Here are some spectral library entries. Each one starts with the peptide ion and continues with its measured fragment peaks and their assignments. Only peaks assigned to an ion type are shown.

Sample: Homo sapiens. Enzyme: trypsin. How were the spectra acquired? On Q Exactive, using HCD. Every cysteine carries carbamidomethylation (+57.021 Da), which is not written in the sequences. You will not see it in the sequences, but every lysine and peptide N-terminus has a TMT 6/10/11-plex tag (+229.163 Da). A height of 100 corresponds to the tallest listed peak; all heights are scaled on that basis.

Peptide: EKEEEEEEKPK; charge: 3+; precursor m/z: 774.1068
230.170	100	whole tag
359.213	9	b1
376.275	10	y1
415.798	39	y3++
473.329	91	y2
480.316	11	y4++
609.358	13	y6++
654.704	15	y10+++
738.407	13	y8++
768.432	14	parent-NH3+++
845.517	19	b3
924.497	44	b9++
1490.724	18	b8
Estimated probability: 99%

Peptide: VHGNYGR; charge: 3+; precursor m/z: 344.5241
136.076	24	Y immonium
157.109	2	y1-H2O
158.092	13	y1-NH3
172.072	6	int. GN
175.119	27	y1
215.114	9	y2-NH3
230.170	100	whole tag
232.140	24	y2
233.652	47	b2++
262.163	5	b3++
301.244	55	a1
319.184	8	b4++
329.238	93	b1
338.849	2	parent-NH3+++
352.168	3	y6++
378.177	9	y3-NH3
395.203	20	y3
438.301	3	a2
466.298	3	b2
492.221	10	y4-NH3
509.247	11	y4
523.319	6	b3
549.243	13	y5-NH3
566.267	30	y5
Estimated probability: 99%

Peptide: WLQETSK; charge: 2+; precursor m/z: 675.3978
230.170	100	whole tag
376.276	20	y1
388.254	9	a1
416.249	20	b1
463.308	9	y2
529.334	12	b2
564.356	11	y3
657.392	7	b3
666.392	2	parent-H2O++
693.400	8	y4
758.439	1	a4
786.434	7	b4
803.443	2	y5-H2O
821.458	9	y5
887.480	3	b5
934.538	13	y6
Estimated probability: 99%

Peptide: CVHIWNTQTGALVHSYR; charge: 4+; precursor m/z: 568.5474
136.076	12	Y immonium
158.092	10	y1-NH3
159.092	45	W immonium
175.119	58	y1
212.103	9	int. TQ-H2O
225.098	16	int. HS
230.114	14	int. TQ
230.170	67	whole tag
237.134	10	int. VH
272.634	13	y4-H2O++
281.640	42	y4++
313.668	70	b3++
338.181	19	y2
362.206	13	a1
370.210	19	b4++
390.201	46	b1
425.214	54	y3
461.274	21	a2
463.249	19	b5++
489.269	74	b2
520.270	39	b6++
545.246	13	y4-NH3
561.789	21	b7-H2O++
562.273	96	y4
570.795	15	b7++
598.334	23	a3
625.816	12	b8-H2O++
626.329	100	b3
634.823	12	b8++
661.341	56	y5
676.340	10	b9-H2O++
704.853	11	b10-H2O++
705.349	16	b10-NH3++
711.417	10	a4
713.859	12	b10++
739.411	51	b4
774.428	26	y6
845.463	9	y7
902.484	29	y8
1003.530	26	y9
1039.531	8	b6
1131.591	11	y10
Estimated probability: 99%

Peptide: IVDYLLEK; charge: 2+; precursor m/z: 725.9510
136.076	15	Y immonium
215.103	2	int. VD
230.170	100	whole tag
243.134	3	int. LE
279.097	3	int. DY
315.259	31	a1
343.254	43	b1
376.276	45	y1
378.166	4	int. VDY
392.182	3	int. DYL
414.328	4	a2
442.323	14	b2
487.307	3	y2-H2O
491.250	3	int. VDYL
505.318	21	y2
557.350	63	b3
618.402	21	y3
692.420	5	a4
716.946	2	parent-H2O++
720.413	25	b4
731.488	12	y4
805.501	4	a5
833.498	24	b5
894.551	25	y5
946.583	11	b6
1009.580	12	y6
1075.626	7	b7
1108.646	15	y7
Estimated probability: 85%
Close rivals: LVDYILEK (10%)

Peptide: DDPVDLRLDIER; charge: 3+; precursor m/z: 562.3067
158.092	6	y1-NH3
175.119	44	y1
213.087	7	int. DP
230.170	28	whole tag
345.197	14	b1
417.245	22	y3
457.774	100	y7++
460.224	72	b2
498.303	22	int. DLRL
532.273	9	y4
557.277	10	b3
613.348	30	y10++
628.351	6	a4
634.836	12	b9++
645.356	18	y5
656.345	9	b4
771.373	37	b5
784.433	4	y6-NH3
1012.545	3	y8-NH3
Estimated probability: 99%